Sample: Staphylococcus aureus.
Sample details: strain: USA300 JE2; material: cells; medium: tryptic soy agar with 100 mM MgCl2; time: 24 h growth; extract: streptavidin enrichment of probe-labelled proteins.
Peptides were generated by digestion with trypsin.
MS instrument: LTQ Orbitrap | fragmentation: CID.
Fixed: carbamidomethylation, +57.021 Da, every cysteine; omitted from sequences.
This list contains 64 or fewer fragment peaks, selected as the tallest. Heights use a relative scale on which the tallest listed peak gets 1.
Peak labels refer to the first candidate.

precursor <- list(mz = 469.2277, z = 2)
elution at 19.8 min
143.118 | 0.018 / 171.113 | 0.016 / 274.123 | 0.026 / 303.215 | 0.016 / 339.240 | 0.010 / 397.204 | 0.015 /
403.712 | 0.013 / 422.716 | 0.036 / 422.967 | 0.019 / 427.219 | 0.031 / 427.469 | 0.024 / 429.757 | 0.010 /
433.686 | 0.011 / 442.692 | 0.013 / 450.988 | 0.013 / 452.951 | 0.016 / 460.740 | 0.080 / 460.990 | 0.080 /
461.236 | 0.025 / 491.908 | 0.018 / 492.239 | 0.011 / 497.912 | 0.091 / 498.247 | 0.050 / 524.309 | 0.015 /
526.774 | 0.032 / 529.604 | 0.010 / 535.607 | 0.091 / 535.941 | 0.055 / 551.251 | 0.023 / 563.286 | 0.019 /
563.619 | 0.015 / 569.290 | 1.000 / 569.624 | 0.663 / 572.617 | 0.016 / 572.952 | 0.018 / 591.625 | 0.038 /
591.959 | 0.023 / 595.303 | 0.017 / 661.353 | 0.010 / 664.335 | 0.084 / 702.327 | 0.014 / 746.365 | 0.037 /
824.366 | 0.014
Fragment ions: 551.251 [y(5)] | 664.335 [y(6)] | 824.366 [y(7)] | 274.123 [b(2)]
Best match: ICIMSEGK, probability 0.90
Chemical formula: C38H68N10O13S2
Mass error: -0.0 ppm
Bonds covered: 3 of 7
Measured neutral mass: 936.441 Da
Order not fixed by the main ion series: M4-K8